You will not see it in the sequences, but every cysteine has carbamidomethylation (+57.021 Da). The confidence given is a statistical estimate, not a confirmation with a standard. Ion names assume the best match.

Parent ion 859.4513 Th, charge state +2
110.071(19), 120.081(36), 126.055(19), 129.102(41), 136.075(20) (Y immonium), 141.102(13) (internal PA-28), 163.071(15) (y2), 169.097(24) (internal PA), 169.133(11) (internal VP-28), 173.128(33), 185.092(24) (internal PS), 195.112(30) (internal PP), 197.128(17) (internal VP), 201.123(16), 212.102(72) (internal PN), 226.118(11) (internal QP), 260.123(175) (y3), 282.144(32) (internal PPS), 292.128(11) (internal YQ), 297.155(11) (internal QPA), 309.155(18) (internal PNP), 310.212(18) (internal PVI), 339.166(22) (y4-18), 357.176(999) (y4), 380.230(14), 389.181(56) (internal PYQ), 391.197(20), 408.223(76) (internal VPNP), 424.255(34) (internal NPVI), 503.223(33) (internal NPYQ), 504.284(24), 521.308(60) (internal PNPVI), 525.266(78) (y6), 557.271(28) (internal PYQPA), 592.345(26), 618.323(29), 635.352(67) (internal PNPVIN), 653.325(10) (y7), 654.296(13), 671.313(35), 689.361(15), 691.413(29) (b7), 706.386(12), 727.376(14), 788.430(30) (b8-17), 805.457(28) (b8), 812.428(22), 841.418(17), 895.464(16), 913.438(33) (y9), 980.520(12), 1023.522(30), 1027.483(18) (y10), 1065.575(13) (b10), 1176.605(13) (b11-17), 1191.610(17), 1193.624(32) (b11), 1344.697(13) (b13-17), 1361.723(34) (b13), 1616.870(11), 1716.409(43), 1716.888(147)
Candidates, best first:
- AVPNPVINPYQPAPPSG: fairly confident, 90%
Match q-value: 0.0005

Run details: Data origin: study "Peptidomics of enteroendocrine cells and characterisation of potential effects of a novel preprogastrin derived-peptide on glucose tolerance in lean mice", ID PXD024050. Taxon: Mus musculus. No protease step here; the peptides were measured undigested. Instrument of acquisition: Q Exactive.